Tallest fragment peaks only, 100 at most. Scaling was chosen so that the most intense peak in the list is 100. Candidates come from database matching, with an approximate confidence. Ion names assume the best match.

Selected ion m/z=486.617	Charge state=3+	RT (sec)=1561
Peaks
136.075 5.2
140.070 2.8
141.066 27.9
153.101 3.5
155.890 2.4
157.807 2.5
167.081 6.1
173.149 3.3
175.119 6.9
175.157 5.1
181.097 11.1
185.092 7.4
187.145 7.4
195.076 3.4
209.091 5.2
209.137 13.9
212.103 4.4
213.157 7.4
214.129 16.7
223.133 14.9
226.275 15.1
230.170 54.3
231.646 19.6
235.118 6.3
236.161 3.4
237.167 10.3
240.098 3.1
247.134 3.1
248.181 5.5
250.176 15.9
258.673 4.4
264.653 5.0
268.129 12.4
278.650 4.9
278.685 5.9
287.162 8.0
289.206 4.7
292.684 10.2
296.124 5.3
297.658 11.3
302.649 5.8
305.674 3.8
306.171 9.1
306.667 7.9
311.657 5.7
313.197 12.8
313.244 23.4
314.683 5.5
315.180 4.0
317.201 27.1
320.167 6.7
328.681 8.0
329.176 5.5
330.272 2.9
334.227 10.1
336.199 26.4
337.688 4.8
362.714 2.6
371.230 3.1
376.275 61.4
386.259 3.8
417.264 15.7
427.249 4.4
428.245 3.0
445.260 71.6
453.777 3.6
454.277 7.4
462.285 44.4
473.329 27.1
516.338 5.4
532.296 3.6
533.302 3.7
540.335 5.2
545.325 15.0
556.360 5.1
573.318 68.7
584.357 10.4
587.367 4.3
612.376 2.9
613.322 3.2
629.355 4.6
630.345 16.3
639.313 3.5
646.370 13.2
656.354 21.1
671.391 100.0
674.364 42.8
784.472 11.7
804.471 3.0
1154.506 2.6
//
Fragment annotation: T(-18.01)P-28 internal = 153.101; T(-18.01)P internal = 181.097; cleaved tag = 230.170; y2(2+) = 237.167; y3(2+) = 278.685; a1 = 289.206; DT(-18.01)P internal = 296.124; b1 = 317.201; y4(2+) = 336.199; y1 = 376.275; a2 = 417.264; b2-18 = 427.249; b2 = 445.260; y2 = 473.329; a3 = 545.325; y3 = 556.360; b3 = 573.318; a4 = 646.370; b4-18 = 656.354; y4 = 671.391; b4 = 674.364; y5 = 784.472
Plausible peptides:
1) (+229.16)-SQQTLDT(-18.01)PK(+229.16) (90%)
Elemental formula: C58[13C]8H110N14[15N]2O20 | Calculated monoisotopic mass: 1456.8291 Da | Intensity explained: 54% | Cleavages seen: 8 of 8 | Species: Homo sapiens | Precursor neutral mass: 1456.829 Da | Residues whose order the peaks leave open: none

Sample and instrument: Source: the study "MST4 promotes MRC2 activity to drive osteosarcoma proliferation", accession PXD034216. In terms of species, the sample is from Homo sapiens. Experimental condition: strain: SaOS-2; material: osteosarcoma cells; tmt mix: MST4 overexpression and empty vector control, three replicates each. Protease for the digest: trypsin. The instrument in this experiment was Orbitrap Fusion; ions were fragmented by HCD.